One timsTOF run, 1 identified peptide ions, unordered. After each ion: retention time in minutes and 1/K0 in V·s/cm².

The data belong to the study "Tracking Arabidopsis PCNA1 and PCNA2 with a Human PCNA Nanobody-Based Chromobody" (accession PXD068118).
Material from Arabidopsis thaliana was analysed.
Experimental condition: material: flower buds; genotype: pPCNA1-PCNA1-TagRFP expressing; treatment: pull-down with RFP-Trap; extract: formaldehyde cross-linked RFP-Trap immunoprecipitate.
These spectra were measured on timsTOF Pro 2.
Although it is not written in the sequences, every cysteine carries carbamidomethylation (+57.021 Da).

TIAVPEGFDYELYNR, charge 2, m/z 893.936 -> 1/K0 1.068, RT 61.4 min